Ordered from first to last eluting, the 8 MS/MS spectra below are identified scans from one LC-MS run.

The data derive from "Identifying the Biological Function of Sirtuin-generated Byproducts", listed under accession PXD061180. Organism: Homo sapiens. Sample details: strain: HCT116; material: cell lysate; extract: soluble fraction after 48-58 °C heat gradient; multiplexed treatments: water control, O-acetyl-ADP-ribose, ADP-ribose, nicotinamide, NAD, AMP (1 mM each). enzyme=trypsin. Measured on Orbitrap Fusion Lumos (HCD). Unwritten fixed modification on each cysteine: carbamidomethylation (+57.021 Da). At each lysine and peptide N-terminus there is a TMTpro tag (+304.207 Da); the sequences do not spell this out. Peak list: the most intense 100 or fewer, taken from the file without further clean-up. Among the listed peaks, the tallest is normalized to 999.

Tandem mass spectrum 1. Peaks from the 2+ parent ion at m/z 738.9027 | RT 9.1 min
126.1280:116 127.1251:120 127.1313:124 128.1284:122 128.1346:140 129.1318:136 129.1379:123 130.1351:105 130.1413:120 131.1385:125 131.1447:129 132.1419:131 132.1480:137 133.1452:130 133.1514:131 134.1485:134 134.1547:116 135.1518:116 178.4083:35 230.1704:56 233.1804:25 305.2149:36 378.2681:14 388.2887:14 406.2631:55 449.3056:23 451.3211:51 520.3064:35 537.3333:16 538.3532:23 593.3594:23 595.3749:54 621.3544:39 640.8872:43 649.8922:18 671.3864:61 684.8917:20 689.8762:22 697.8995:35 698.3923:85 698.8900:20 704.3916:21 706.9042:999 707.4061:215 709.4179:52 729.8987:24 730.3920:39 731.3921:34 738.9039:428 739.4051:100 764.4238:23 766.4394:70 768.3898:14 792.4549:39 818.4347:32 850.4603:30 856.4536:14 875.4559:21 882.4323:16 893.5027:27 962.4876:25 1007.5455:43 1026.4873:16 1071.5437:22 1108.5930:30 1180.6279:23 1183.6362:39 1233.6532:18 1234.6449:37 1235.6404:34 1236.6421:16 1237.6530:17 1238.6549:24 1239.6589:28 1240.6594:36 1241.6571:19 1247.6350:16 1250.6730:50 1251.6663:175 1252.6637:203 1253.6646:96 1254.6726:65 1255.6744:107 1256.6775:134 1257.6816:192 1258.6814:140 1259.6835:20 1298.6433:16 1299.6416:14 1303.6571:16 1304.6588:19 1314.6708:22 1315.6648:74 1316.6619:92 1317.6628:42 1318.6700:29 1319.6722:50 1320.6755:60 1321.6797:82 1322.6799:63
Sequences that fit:
- TNTM(ox)NGSK	0.90
Bond coverage: 7 of 7; Source protein: Protein enabled homolog (ENAH, Q8N8S7); Species: Homo sapiens
Fragment matches: reporter ion at 126.1280 | reporter ion at 127.1251 | reporter ion at 127.1313 | reporter ion at 128.1284 | reporter ion at 128.1346 | reporter ion at 129.1318 | reporter ion at 129.1379 | reporter ion at 130.1351 | reporter ion at 130.1413 | reporter ion at 131.1385 | reporter ion at 131.1447 | reporter ion at 132.1419 | reporter ion at 132.1480 | reporter ion at 133.1452 | reporter ion at 133.1514 | reporter ion at 134.1485 | reporter ion at 134.1547 | reporter ion at 135.1518 | intact tag at 305.2149 | a1 at 378.2681 | b1 at 406.2631 | y1 at 451.3211 | b2 at 520.3064 | y2 at 538.3532 | a3 at 593.3594 | y3 at 595.3749 | b3 at 621.3544 | b4-CH4SO at 704.3916 | precursor-CH4SO²⁺ at 706.9042 | precursor-CH4SO²⁺ iso1 at 707.4061 | y4 at 709.4179 | precursor-H2O²⁺ at 729.8987 | precursor-NH3²⁺ at 730.3920 | precursor²⁺ at 738.9039 | precursor²⁺ iso1 at 739.4051 | b4 at 768.3898 | y5-CH4SO at 792.4549 | b5-CH4SO at 818.4347 | y5 at 856.4536 | b6-CH4SO at 875.4559 | b5 at 882.4323 | y6-CH4SO at 893.5027 | b7-CH4SO at 962.4876 | y7-CH4SO at 1007.5455 | b7 at 1026.4873 | y7 at 1071.5437

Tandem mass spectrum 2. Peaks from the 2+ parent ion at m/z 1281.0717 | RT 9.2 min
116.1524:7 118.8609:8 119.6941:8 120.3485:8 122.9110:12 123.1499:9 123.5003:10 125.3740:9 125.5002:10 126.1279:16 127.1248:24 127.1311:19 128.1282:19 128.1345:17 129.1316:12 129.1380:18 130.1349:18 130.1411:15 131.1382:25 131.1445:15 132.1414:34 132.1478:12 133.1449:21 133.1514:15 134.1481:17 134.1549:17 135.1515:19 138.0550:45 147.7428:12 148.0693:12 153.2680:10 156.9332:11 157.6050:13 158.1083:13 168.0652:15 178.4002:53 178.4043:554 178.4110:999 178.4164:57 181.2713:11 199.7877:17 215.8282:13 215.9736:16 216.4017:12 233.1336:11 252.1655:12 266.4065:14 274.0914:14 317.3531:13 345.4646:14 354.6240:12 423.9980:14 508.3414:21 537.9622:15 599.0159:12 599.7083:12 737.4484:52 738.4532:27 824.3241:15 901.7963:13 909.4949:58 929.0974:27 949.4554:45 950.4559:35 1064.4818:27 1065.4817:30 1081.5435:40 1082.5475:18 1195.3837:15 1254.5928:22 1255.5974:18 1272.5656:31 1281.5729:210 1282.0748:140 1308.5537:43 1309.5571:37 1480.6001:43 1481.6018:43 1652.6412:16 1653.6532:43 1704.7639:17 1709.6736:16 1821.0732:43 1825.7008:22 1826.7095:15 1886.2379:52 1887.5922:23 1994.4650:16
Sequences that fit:
- ERDEDDEDGDGDGDGATGK	0.90
Bond coverage: 8 of 18; Source protein: Methionine aminopeptidase 2 (METAP2, P50579); Species: Homo sapiens
Fragment matches: reporter ion at 126.1279 | reporter ion at 127.1248 | reporter ion at 127.1311 | reporter ion at 128.1282 | reporter ion at 128.1345 | reporter ion at 129.1316 | reporter ion at 129.1380 | reporter ion at 130.1349 | reporter ion at 130.1411 | reporter ion at 131.1382 | reporter ion at 131.1445 | reporter ion at 132.1414 | reporter ion at 132.1478 | reporter ion at 133.1449 | reporter ion at 133.1514 | reporter ion at 134.1481 | reporter ion at 134.1549 | reporter ion at 135.1515 | y2 at 508.3414 | y5 at 737.4484 | y5 iso1 at 738.4532 | y7 at 909.4949 | b5 at 949.4554 | b5 iso1 at 950.4559 | b6 at 1064.4818 | b6 iso1 at 1065.4817 | y9 at 1081.5435 | y9 iso1 at 1082.5475 | precursor-NH3²⁺ at 1272.5656 | b8 at 1308.5537 | b8 iso1 at 1309.5571 | b10 at 1480.6001 | b10 iso1 at 1481.6018 | b12 at 1652.6412 | b13 at 1709.6736

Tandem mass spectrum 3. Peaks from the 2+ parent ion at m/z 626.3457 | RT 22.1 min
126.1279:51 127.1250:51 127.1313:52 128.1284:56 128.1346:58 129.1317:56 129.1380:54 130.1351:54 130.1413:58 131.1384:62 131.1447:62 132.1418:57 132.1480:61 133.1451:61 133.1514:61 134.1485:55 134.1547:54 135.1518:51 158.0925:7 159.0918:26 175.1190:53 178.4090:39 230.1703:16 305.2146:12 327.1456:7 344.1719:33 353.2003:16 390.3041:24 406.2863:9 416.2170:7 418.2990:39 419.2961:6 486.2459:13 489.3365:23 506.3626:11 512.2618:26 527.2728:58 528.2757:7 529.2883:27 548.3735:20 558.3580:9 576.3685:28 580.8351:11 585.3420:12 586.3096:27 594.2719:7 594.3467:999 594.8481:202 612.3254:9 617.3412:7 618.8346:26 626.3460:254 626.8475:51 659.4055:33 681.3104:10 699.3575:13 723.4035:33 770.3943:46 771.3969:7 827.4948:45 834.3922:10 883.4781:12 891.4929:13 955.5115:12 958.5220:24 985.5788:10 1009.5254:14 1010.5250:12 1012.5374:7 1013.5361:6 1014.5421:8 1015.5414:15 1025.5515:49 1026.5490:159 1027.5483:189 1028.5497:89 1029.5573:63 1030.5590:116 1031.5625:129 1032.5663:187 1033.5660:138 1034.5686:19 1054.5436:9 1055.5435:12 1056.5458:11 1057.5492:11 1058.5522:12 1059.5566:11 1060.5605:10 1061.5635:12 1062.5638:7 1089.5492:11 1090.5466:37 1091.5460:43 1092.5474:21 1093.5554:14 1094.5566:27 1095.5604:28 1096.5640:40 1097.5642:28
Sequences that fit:
- LASM(ox)PAWR	0.90
Bond coverage: 6 of 7; Source protein: Espin (ESPN, B1AK53); Species: Homo sapiens
Fragment matches: reporter ion at 126.1279 | reporter ion at 127.1250 | reporter ion at 127.1313 | reporter ion at 128.1284 | reporter ion at 128.1346 | reporter ion at 129.1317 | reporter ion at 129.1380 | reporter ion at 130.1351 | reporter ion at 130.1413 | reporter ion at 131.1384 | reporter ion at 131.1447 | reporter ion at 132.1418 | reporter ion at 132.1480 | reporter ion at 133.1451 | reporter ion at 133.1514 | reporter ion at 134.1485 | reporter ion at 134.1547 | reporter ion at 135.1518 | y1-NH3 at 158.0925 | immonium W at 159.0918 | y1 at 175.1190 | intact tag at 305.2146 | y2-NH3 at 344.1719 | a1 at 390.3041 | b1 at 418.2990 | b2 at 489.3365 | y4-NH3 at 512.2618 | y4 at 529.2883 | a3 at 548.3735 | b3-H2O at 558.3580 | b3 at 576.3685 | precursor-CH4SO²⁺ at 594.3467 | precursor-CH4SO²⁺ iso1 at 594.8481 | y5-CH4SO at 612.3254 | precursor-H2O²⁺ at 617.3412 | precursor²⁺ at 626.3460 | precursor²⁺ iso1 at 626.8475 | b4-CH4SO at 659.4055 | y6-CH4SO at 699.3575 | b4 at 723.4035 | y7-CH4SO at 770.3943 | y7-CH4SO iso1 at 771.3969 | b6-CH4SO at 827.4948 | y7 at 834.3922 | b6 at 891.4929

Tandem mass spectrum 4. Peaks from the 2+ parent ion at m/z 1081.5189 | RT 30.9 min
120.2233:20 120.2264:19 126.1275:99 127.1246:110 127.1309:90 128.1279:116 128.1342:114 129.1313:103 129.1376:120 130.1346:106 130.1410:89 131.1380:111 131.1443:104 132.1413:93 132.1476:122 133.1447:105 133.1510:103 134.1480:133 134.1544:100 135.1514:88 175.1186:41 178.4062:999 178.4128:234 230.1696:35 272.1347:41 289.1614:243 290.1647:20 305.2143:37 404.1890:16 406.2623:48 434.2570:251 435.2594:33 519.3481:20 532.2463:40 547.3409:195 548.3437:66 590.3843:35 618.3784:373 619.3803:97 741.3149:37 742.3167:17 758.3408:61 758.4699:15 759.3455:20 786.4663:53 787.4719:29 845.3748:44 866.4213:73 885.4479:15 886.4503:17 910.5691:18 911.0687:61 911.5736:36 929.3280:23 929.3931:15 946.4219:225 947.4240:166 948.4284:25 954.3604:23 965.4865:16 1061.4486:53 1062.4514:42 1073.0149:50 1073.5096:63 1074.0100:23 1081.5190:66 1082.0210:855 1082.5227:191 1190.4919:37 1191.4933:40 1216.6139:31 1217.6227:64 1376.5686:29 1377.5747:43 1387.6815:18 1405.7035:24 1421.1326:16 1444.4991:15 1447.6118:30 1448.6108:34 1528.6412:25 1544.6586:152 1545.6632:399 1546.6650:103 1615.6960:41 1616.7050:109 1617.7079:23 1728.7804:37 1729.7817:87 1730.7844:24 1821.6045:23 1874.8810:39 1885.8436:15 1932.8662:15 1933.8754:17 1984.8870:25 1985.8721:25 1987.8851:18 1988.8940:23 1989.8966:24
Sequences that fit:
- ELAPAWEDTSPEQDNR	0.99
Bond coverage: 14 of 15; Source protein: Microtubule-associated protein 1A (MAP1A, P78559); Species: Homo sapiens
Fragment matches: reporter ion at 126.1275 | reporter ion at 127.1246 | reporter ion at 127.1309 | reporter ion at 128.1279 | reporter ion at 128.1342 | reporter ion at 129.1313 | reporter ion at 129.1376 | reporter ion at 130.1346 | reporter ion at 130.1410 | reporter ion at 131.1380 | reporter ion at 131.1443 | reporter ion at 132.1413 | reporter ion at 132.1476 | reporter ion at 133.1447 | reporter ion at 133.1510 | reporter ion at 134.1480 | reporter ion at 134.1544 | reporter ion at 135.1514 | y1 at 175.1186 | y2-NH3 at 272.1347 | y2 at 289.1614 | y2 iso1 at 290.1647 | intact tag at 305.2143 | y3 at 404.1890 | a1 at 406.2623 | b1 at 434.2570 | b1 iso1 at 435.2594 | a2 at 519.3481 | y4 at 532.2463 | b2 at 547.3409 | b2 iso1 at 548.3437 | a3 at 590.3843 | b3 at 618.3784 | b3 iso1 at 619.3803 | y6-NH3 at 741.3149 | y6-NH3 iso1 at 742.3167 | y6 at 758.3408 | a5 at 758.4699 | y6 iso1 at 759.3455 | b5 at 786.4663 | b5 iso1 at 787.4719 | y7 at 845.3748 | y8-NH3 at 929.3931 | y8 at 946.4219 | y8 iso1 at 947.4240 | y8 iso2 at 948.4284 | y9 at 1061.4486 | y9 iso1 at 1062.4514 | precursor-NH3²⁺ at 1073.0149 | precursor-NH3²⁺ iso1 at 1073.5096 | precursor-NH3²⁺ iso2 at 1074.0100 | precursor²⁺ at 1081.5190 | y10 at 1190.4919 | y10 iso1 at 1191.4933 | b8 at 1216.6139 | y11 at 1376.5686 | y11 iso1 at 1377.5747 | y12 at 1447.6118 | y12 iso1 at 1448.6108 | y13 at 1544.6586 | y14 at 1615.6960 | y15 at 1728.7804

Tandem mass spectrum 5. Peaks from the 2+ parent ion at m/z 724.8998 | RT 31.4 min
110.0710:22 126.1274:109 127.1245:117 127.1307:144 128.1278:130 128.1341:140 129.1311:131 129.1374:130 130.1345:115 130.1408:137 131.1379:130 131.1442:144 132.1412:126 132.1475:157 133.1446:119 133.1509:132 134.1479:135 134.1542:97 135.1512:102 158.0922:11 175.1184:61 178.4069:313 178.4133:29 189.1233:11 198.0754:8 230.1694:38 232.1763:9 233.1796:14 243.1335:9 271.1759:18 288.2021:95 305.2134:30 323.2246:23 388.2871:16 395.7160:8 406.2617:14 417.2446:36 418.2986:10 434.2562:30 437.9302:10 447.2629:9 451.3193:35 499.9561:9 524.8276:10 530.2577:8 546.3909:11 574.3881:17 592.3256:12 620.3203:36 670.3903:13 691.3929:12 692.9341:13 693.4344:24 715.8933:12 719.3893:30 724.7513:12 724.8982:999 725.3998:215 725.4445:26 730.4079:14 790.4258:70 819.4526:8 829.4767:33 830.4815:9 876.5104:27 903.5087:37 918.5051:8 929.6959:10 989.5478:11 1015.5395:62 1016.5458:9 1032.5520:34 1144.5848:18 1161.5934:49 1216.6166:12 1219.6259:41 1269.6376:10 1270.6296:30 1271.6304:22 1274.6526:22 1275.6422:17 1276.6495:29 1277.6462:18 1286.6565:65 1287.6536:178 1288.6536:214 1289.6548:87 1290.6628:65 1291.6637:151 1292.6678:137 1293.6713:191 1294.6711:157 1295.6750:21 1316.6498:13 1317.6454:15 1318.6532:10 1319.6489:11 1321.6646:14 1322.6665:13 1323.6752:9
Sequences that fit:
- EGEVALEELR	0.99
Bond coverage: 8 of 9; Source protein: Tuftelin (TUFT1, Q9NNX1); Species: Homo sapiens
Fragment matches: reporter ion at 126.1274 | reporter ion at 127.1245 | reporter ion at 127.1307 | reporter ion at 128.1278 | reporter ion at 128.1341 | reporter ion at 129.1311 | reporter ion at 129.1374 | reporter ion at 130.1345 | reporter ion at 130.1408 | reporter ion at 131.1379 | reporter ion at 131.1442 | reporter ion at 132.1412 | reporter ion at 132.1475 | reporter ion at 133.1446 | reporter ion at 133.1509 | reporter ion at 134.1479 | reporter ion at 134.1542 | reporter ion at 135.1512 | y1-NH3 at 158.0922 | y1 at 175.1184 | y2-NH3 at 271.1759 | y2 at 288.2021 | intact tag at 305.2134 | a1 at 406.2617 | y3 at 417.2446 | b1 at 434.2562 | a3 at 592.3256 | b3 at 620.3203 | a4 at 691.3929 | precursor-H2O²⁺ at 715.8933 | b4 at 719.3893 | precursor²⁺ at 724.8982 | precursor²⁺ iso1 at 725.3998 | y6 at 730.4079 | b5 at 790.4258 | y7 at 829.4767 | y7 iso1 at 830.4815 | b6 at 903.5087 | y9 at 1015.5395 | y9 iso1 at 1016.5458 | b7 at 1032.5520 | b8 at 1161.5934

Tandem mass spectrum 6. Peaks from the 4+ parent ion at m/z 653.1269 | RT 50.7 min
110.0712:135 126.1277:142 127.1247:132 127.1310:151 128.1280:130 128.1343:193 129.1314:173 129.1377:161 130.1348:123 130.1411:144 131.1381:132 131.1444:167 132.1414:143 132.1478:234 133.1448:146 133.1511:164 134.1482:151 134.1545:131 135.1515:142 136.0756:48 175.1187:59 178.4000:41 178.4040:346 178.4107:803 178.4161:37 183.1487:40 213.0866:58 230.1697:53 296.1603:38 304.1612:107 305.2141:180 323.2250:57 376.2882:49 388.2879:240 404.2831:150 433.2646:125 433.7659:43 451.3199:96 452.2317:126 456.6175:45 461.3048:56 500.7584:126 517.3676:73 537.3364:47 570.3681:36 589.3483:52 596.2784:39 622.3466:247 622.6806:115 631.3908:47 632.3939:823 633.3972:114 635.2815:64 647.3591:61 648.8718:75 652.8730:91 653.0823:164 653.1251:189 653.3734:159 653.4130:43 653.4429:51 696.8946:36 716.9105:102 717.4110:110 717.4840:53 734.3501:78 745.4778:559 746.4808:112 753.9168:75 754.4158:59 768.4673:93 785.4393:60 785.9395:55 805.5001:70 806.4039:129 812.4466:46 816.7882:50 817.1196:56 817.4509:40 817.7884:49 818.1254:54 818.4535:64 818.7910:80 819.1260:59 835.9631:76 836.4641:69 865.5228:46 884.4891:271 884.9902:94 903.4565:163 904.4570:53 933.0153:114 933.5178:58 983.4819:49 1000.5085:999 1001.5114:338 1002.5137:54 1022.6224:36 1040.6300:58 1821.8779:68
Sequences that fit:
- VIDLPPTHKPPPLYEER	0.99
Bond coverage: 13 of 16; Source protein: Isoform 3 of Nectin-3 (NECTIN3, Q9NQS3-3); Species: Homo sapiens
Fragment matches: immonium H at 110.0712 | reporter ion at 126.1277 | reporter ion at 127.1247 | reporter ion at 127.1310 | reporter ion at 128.1280 | reporter ion at 128.1343 | reporter ion at 129.1314 | reporter ion at 129.1377 | reporter ion at 130.1348 | reporter ion at 130.1411 | reporter ion at 131.1381 | reporter ion at 131.1444 | reporter ion at 132.1414 | reporter ion at 132.1478 | reporter ion at 133.1448 | reporter ion at 133.1511 | reporter ion at 134.1482 | reporter ion at 134.1545 | reporter ion at 135.1515 | immonium Y at 136.0756 | y1 at 175.1187 | PPT internal at 296.1603 | y2 at 304.1612 | intact tag at 305.2141 | a1 at 376.2882 | b1 at 404.2831 | y7²⁺ at 452.2317 | y8²⁺ at 500.7584 | b2 at 517.3676 | b9³⁺ at 537.3364 | HK internal at 570.3681 | b8²⁺ at 589.3483 | y13³⁺ at 622.3466 | y13³⁺ iso1 at 622.6806 | b3 at 632.3939 | b3 iso1 at 633.3972 | precursor-NH3⁴⁺ at 648.8718 | precursor⁴⁺ at 653.1251 | precursor⁴⁺ iso1 at 653.3734 | y9²⁺ at 716.9105 | y9²⁺ iso1 at 717.4110 | a4 at 717.4840 | b4 at 745.4778 | b4 iso1 at 746.4808 | PTHK internal at 768.4673 | y10²⁺ at 785.4393 | y10²⁺ iso1 at 785.9395 | b9²⁺ at 805.5001 | y6 at 806.4039 | y11²⁺ at 835.9631 | y11²⁺ iso1 at 836.4641 | PPTHK internal at 865.5228 | y12²⁺ at 884.4891 | y12²⁺ iso1 at 884.9902 | y7 at 903.4565 | y7 iso1 at 904.4570 | y13²⁺ at 933.0153 | y13²⁺ iso1 at 933.5178 | y8-NH3 at 983.4819 | y8 at 1000.5085 | y8 iso1 at 1001.5114 | y8 iso2 at 1002.5137 | b7-H2O at 1022.6224 | b7 at 1040.6300

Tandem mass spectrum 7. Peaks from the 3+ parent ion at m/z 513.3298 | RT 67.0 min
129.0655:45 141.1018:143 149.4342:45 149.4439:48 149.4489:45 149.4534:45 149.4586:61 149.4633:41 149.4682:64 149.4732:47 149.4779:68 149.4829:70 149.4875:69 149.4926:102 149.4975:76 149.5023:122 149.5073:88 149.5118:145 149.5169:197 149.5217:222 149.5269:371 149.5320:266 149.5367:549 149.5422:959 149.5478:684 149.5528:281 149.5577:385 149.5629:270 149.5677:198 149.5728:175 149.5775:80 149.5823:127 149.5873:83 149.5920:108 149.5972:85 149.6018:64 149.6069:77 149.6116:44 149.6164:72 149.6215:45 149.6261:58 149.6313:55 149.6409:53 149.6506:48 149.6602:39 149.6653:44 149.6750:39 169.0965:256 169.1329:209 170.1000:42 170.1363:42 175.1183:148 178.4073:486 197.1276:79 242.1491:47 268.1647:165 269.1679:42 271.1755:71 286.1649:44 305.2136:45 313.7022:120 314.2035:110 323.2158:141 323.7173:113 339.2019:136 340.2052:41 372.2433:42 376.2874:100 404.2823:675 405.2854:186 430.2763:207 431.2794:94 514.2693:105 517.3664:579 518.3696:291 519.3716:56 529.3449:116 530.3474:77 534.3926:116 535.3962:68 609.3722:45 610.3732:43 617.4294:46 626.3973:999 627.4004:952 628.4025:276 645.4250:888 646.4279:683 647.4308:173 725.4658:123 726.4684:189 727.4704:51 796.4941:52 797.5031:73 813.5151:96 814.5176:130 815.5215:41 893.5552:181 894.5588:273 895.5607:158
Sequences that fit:
- VLQPAVPVAALR	0.99
Bond coverage: 8 of 11; Source protein: F-box/LRR-repeat protein 8 (FBXL8, Q96CD0); Species: Homo sapiens
Fragment matches: y1 at 175.1183 | VAA internal at 242.1491 | PAV internal at 268.1647 | PAV internal iso1 at 269.1679 | y2-NH3 at 271.1755 | intact tag at 305.2136 | y6²⁺ at 313.7022 | LQP internal at 339.2019 | LQP internal iso1 at 340.2052 | a1 at 376.2874 | b1 at 404.2823 | b1 iso1 at 405.2854 | y4 at 430.2763 | y4 iso1 at 431.2794 | b2 at 517.3664 | b2 iso1 at 518.3696 | b2 iso2 at 519.3716 | y5 at 529.3449 | y5 iso1 at 530.3474 | y6-NH3 at 609.3722 | a3 at 617.4294 | y6 at 626.3973 | b3 at 645.4250 | b3 iso1 at 646.4279 | b3 iso2 at 647.4308 | y7 at 725.4658 | b5 at 813.5151 | y9 at 893.5552

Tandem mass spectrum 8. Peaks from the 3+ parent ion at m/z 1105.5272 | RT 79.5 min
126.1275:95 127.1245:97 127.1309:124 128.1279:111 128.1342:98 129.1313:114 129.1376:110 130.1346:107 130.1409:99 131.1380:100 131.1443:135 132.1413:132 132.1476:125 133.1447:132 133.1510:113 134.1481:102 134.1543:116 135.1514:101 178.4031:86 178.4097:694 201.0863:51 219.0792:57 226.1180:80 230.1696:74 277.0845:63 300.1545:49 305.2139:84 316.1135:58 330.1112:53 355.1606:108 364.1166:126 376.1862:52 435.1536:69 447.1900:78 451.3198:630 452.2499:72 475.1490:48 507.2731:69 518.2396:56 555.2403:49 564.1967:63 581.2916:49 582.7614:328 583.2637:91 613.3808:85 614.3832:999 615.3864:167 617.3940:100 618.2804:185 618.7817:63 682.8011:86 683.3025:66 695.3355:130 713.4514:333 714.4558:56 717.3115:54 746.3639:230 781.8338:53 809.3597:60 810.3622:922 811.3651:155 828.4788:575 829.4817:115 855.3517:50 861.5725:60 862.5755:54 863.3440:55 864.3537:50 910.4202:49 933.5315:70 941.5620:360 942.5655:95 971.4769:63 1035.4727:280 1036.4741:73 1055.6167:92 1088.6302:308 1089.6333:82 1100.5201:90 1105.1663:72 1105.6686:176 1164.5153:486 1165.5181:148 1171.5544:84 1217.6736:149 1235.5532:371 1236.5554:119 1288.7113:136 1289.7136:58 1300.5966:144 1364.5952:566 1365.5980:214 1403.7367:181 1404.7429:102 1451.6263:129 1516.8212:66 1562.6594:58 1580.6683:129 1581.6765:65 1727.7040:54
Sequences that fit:
- M(ox)ENDPQEAESEM(ox)ALDAEFLDVYK	0.99
Bond coverage: 21 of 22; Source protein: Rab-like protein 6 (RABL6, Q3YEC7); Species: Homo sapiens
Fragment matches: reporter ion at 126.1275 | reporter ion at 127.1245 | reporter ion at 127.1309 | reporter ion at 128.1279 | reporter ion at 128.1342 | reporter ion at 129.1313 | reporter ion at 129.1376 | reporter ion at 130.1346 | reporter ion at 130.1409 | reporter ion at 131.1380 | reporter ion at 131.1443 | reporter ion at 132.1413 | reporter ion at 132.1476 | reporter ion at 133.1447 | reporter ion at 133.1510 | reporter ion at 134.1481 | reporter ion at 134.1543 | reporter ion at 135.1514 | EA internal at 201.0863 | M(ox)A internal at 219.0792 | PQ internal at 226.1180 | EM(ox) internal at 277.0845 | ALD internal at 300.1545 | intact tag at 305.2139 | DAE internal at 316.1135 | PQE internal at 355.1606 | SEM(ox) internal at 364.1166 | FLD internal at 376.1862 | SEM(ox)A internal at 435.1536 | M(ox)ALD internal at 447.1900 | y1 at 451.3198 | b1 at 452.2499 | PQEAE internal at 555.2403 | b2 at 581.2916 | y2 at 614.3832 | y2 iso1 at 615.3864 | b3 at 695.3355 | y3 at 713.4514 | y3 iso1 at 714.4558 | b4-CH4SO at 746.3639 | b4 at 810.3622 | b4 iso1 at 811.3651 | y4 at 828.4788 | y4 iso1 at 829.4817 | y5 at 941.5620 | y5 iso1 at 942.5655 | b6-CH4SO at 971.4769 | b6 at 1035.4727 | b6 iso1 at 1036.4741 | y6 at 1088.6302 | y6 iso1 at 1089.6333 | b7-CH4SO at 1100.5201 | b7 at 1164.5153 | b7 iso1 at 1165.5181 | b8-CH4SO at 1171.5544 | y7 at 1217.6736 | b8 at 1235.5532 | b8 iso1 at 1236.5554 | y8 at 1288.7113 | y8 iso1 at 1289.7136 | b9-CH4SO at 1300.5966 | b9 at 1364.5952 | b9 iso1 at 1365.5980 | y9 at 1403.7367 | y9 iso1 at 1404.7429 | b10 at 1451.6263 | y10 at 1516.8212 | b11-H2O at 1562.6594 | b11 at 1580.6683 | b11 iso1 at 1581.6765 | b12 at 1727.7040